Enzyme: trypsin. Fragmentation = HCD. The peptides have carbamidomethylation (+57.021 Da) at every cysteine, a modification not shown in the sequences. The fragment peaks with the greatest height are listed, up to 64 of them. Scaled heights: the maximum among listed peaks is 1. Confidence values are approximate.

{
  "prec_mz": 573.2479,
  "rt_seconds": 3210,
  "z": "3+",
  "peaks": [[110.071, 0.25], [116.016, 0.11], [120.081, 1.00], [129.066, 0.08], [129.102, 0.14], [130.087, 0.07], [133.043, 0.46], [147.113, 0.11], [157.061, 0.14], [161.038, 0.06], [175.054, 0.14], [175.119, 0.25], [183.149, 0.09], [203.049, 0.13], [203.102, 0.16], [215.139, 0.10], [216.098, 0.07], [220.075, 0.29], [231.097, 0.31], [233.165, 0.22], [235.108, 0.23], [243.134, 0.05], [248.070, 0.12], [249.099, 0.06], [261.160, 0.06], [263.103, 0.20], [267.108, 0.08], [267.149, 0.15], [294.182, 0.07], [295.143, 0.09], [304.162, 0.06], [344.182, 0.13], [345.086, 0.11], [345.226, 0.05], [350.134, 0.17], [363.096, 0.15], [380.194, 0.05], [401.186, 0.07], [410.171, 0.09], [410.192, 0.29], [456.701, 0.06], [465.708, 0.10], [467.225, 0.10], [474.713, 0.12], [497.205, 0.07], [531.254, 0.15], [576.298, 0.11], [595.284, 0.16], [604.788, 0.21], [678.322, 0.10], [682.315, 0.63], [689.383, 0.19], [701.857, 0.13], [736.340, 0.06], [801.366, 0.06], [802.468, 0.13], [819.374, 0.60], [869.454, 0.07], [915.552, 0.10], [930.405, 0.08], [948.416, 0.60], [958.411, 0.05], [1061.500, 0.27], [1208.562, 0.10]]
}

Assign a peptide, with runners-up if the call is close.
CSDFFIEHSQYER
Match probability: 0.99
Other candidates: -

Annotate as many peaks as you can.
175.119 y1, 304.162 y2, 467.225 y3, 595.284 y4, 682.315 y5, 819.374 y6, 410.192 y6(2+), 948.416 y7, 474.713 y7(2+), 1061.500 y8, 531.254 y8(2+), 1208.562 y9, 604.788 y9(2+), 678.322 y10(2+), 248.070 b2, 363.096 b3, 801.366 y6-H2O, 401.186 y6-H2O(2+), 930.405 y7-H2O, 465.708 y7-H2O(2+), 345.086 b3-H2O, 133.043 a1, 220.075 a2, 215.139 int. IE-CO, 216.098 int. SQ, 233.165 int. FI-CO, 235.108 int. DF-CO, 243.134 int. IE, 249.099 int. EH-H2O, 261.160 int. FI, 263.103 int. DF, 267.108 int. EH, 267.149 int. FF-CO, 295.143 int. FF, 350.134 int. SDF, 380.194 int. IEH, 410.171 int. DFF, 497.205 int. SDFF, 110.071 H immonium, 120.081 F immonium

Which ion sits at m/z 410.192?
m/z 410.192 is labelled y6(2+), which refers to the last 6 residues (HSQYER), charge 2+.